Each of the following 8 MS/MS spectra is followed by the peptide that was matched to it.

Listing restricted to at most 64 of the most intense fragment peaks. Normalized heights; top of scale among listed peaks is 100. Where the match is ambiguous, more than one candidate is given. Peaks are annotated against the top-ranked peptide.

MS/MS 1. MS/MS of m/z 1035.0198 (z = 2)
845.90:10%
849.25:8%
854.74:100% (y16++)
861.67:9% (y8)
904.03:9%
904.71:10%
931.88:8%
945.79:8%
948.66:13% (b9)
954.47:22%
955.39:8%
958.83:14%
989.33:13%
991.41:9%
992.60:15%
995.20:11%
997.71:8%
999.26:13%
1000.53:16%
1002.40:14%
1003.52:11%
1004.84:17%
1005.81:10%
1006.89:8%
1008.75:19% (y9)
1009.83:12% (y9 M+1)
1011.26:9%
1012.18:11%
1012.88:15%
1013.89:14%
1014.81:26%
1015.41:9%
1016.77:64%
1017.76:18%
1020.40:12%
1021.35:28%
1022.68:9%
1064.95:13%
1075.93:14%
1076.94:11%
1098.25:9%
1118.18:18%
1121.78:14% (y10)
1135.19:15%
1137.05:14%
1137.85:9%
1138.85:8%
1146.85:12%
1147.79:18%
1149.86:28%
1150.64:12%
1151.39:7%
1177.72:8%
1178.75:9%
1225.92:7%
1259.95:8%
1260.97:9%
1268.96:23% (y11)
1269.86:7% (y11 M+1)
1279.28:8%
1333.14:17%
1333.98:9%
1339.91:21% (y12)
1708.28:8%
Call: DFVPSALAFLM(ox)NGESDIVK [fairly confident]
Precursor error: +3.1 ppm | Precursor neutral mass: 2068.025 Da | Residues the ladder does not order: D1-V3, P4-L7, N12-K19

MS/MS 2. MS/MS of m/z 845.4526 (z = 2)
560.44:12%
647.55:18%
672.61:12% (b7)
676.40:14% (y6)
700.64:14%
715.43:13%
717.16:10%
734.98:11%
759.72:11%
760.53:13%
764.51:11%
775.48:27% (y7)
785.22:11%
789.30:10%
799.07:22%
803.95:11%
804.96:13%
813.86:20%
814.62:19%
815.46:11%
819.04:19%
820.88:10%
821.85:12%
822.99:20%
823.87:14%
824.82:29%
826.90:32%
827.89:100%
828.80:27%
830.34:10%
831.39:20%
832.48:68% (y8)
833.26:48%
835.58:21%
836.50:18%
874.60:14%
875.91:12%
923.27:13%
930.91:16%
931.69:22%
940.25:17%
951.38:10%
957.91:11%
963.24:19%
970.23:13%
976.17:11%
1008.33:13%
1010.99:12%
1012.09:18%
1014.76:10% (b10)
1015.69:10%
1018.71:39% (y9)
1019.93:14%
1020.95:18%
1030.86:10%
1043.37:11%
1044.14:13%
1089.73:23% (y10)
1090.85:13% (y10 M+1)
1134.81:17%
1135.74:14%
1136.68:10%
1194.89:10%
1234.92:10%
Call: LFIGGLAWGVDDGTLR [fairly confident]
Precursor error: +1.2 ppm | Precursor neutral mass: 1688.891 Da | Residues the ladder does not order: L1-L6, D11-R16

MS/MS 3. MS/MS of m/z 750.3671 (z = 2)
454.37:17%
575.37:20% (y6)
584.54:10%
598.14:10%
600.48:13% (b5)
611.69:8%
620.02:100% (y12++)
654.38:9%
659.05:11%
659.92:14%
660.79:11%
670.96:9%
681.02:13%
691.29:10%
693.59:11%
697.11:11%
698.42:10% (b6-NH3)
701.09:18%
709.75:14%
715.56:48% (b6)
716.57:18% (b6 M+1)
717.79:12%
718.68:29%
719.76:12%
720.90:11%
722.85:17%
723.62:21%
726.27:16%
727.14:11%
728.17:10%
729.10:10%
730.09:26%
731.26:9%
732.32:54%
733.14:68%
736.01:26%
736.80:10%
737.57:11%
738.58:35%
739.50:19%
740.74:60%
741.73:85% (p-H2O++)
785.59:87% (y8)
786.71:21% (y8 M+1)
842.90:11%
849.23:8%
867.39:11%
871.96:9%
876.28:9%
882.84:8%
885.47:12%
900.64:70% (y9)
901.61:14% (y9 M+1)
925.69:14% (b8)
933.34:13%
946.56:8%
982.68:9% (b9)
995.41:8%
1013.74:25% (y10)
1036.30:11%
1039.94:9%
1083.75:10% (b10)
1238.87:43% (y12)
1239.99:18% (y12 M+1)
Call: M(ox)NPQLDPLGTGANR [confident]
Precursor error: -0.1 ppm | Precursor neutral mass: 1498.720 Da | Residues the ladder does not order: M1-N2, P3-Q4, P7-L8, G11-R14

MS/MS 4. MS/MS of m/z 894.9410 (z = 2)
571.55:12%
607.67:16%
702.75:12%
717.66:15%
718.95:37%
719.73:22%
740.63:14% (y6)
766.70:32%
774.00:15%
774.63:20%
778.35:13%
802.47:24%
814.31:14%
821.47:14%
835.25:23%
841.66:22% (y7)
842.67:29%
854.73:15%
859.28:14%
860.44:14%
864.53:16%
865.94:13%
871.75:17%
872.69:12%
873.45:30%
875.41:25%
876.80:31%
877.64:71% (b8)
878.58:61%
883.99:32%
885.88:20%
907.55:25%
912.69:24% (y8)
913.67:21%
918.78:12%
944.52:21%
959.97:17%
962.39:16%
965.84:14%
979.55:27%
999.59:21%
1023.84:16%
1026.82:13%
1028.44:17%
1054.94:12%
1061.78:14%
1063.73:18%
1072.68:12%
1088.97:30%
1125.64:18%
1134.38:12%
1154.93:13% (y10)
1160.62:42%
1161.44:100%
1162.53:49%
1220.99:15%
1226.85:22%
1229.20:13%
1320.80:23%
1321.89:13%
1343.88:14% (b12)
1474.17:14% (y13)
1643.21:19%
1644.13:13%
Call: DAETFAELATFFEAVK [fairly confident]
Precursor error: +3.2 ppm | Precursor neutral mass: 1787.867 Da | Residues the ladder does not order: D1-E3, T4-A6, E7-L8, E13-K16

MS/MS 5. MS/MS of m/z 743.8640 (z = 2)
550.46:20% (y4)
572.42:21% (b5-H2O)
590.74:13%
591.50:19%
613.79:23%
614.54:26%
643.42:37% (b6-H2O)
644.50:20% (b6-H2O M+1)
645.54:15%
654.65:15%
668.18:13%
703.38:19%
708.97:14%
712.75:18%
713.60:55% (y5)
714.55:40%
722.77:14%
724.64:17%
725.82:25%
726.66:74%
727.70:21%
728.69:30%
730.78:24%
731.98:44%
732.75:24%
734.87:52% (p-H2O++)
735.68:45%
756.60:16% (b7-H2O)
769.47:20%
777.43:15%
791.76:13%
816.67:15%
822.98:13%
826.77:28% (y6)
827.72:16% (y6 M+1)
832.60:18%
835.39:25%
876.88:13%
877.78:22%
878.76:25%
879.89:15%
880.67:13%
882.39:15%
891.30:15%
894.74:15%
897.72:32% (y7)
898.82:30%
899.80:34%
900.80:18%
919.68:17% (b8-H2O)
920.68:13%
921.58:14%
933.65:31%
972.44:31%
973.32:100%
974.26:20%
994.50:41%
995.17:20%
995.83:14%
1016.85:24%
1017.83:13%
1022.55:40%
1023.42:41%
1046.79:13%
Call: EPSFEALYQQFK [fairly confident]
Precursor error: -0.4 ppm | Precursor neutral mass: 1485.713 Da | Residues the ladder does not order: E1-E5, Q9-K12

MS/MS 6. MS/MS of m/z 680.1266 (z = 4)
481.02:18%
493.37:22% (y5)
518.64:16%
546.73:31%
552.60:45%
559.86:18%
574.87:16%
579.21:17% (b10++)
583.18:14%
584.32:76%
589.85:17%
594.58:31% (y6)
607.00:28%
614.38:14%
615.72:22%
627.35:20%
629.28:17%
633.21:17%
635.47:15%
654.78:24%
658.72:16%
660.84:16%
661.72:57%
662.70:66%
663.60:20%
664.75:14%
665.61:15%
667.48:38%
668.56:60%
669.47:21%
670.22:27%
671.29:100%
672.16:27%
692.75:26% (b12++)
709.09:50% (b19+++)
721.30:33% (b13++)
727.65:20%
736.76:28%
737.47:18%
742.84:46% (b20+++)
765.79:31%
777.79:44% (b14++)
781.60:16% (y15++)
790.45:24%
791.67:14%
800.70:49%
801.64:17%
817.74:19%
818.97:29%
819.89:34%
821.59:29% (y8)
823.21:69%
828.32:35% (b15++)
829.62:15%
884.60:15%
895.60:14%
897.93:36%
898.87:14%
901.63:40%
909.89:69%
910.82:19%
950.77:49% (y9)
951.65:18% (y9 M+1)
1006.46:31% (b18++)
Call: RKPIQDFISAVQGLTLENITSTASK [fairly confident]
Precursor error: +0.5 ppm | Precursor neutral mass: 2716.477 Da | Residues the ladder does not order: R1-A10, V11-Q12, S21-K25

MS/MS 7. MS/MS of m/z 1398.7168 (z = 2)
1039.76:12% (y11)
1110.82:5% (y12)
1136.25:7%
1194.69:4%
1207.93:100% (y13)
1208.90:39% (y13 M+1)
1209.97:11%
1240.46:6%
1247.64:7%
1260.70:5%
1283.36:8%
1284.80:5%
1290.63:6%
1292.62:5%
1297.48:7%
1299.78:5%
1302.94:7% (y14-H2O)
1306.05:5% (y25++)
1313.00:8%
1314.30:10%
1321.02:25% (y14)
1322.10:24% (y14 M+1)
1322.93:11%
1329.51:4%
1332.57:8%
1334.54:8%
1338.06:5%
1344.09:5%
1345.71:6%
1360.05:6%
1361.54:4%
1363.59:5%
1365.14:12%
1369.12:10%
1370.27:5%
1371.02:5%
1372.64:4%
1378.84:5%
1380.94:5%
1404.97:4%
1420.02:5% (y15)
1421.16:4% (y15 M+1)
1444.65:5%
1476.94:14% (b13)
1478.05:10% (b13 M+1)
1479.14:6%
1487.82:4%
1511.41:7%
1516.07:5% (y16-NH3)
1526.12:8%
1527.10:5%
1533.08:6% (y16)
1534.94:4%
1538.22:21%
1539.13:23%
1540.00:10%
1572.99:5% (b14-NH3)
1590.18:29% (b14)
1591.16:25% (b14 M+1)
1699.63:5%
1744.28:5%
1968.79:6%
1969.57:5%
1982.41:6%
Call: VSPSSESEFWQIVIPAPSAPSALPSGR [fairly confident]
Precursor error: +2.2 ppm | Precursor neutral mass: 2795.419 Da | Residues the ladder does not order: V1-S2, P3-Q11, P17-R27

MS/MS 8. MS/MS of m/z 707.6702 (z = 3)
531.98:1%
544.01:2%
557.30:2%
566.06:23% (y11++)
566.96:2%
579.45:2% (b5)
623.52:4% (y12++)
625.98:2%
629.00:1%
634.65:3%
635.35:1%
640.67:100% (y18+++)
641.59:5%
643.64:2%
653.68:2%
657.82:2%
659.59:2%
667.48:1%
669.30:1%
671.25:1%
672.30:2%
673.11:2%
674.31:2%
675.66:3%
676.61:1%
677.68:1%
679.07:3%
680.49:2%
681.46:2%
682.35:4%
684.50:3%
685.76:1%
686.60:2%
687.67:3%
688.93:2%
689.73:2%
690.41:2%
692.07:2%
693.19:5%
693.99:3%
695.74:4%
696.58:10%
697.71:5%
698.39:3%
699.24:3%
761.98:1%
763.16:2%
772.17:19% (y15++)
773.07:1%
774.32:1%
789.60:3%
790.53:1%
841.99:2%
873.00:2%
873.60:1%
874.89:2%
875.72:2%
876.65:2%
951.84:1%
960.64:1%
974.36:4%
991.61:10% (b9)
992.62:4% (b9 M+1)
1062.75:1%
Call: SDGYRPAEDASSTAPSRPTR [fairly confident]
Precursor error: +0.2 ppm | Precursor neutral mass: 2119.989 Da | Residues the ladder does not order: S1-D2, G3-R5, P6-E8, A10-R20

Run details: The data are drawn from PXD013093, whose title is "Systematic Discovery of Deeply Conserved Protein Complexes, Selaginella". organism=Selaginella moellendorffii. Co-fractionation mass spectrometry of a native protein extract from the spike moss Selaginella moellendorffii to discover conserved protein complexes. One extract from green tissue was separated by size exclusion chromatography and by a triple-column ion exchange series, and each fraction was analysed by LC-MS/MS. The digest was prepared with trypsin. These spectra were measured on Orbitrap Fusion Lumos. Expect fragment mass errors of up to 0.5 m/z.